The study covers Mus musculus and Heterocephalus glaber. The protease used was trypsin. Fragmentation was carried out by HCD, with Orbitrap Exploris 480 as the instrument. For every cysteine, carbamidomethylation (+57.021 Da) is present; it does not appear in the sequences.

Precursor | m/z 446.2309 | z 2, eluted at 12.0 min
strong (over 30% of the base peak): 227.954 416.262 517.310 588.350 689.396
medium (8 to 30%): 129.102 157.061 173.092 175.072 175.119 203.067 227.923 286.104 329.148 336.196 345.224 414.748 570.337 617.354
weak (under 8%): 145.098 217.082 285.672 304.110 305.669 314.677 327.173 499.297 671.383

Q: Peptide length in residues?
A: Its length is 9 residues.

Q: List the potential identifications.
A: SDTATAAVR
Match confidence: firm, 99%
Also possible: n/a

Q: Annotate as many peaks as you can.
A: {"y_5": 517.310, "y_7": 689.396, "y_6": 588.350, "y_4": 416.262, "b_2": 203.067, "b_3-H2O": 286.104, "a_2": 175.072, "y_3": 345.224, "y_6-H2O": 570.337, "int. TA": 173.092, "y_7-H2O 2+": 336.196, "y_1": 175.119, "y_6-H2O 2+": 285.672, "y_7-H2O": 671.383, "b_3": 304.110, "int. TA-CO": 145.098, "y_5-H2O": 499.297, "int. DT": 217.082}

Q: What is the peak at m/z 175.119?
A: At m/z 175.119: y_1, corresponding to the last residue (R), charge 1+.

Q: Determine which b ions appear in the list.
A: b2 and b3.

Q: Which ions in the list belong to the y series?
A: y1, y3, y4, y5, y6 and y7.

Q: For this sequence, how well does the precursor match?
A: The calculated m/z comes out at 446.2302, for an error of +1.7 ppm.